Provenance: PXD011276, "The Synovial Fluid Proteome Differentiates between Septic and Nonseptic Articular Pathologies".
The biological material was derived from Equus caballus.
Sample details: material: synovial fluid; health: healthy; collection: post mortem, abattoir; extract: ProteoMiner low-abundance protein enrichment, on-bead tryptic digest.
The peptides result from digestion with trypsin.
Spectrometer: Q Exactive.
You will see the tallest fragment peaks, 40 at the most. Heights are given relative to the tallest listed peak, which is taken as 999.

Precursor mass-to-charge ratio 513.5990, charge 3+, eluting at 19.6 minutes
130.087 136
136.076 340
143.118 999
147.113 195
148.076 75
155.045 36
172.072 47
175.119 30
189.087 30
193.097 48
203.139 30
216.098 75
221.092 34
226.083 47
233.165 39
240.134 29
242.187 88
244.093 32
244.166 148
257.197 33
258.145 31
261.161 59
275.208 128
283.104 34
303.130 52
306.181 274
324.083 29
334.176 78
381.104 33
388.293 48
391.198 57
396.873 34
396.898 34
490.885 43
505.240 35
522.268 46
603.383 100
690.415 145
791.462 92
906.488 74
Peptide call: [Carbamidomethyl]-IYGNQDTSSQLKK
Estimated probability: 75%
Precursor neutral mass: 1537.775 Da
Marked peaks: 130.087 y1-NH3 | 136.076 imm Y | 143.118 a1 | 147.113 y1 | 172.072 internal-GN | 189.087 internal-TS | 193.097 internal-YG-CO | 216.098 internal-SQ | 221.092 internal-YG | 242.187 internal-LK | 244.093 internal-QD | 257.197 y2-H2O | 275.208 y2 | 303.130 internal-SSQ | 306.181 a2 | 334.176 b2 | 388.293 y3 | 391.198 b3 | 505.240 b4 | 603.383 y5 | 690.415 y6 | 791.462 y7 | 906.488 y8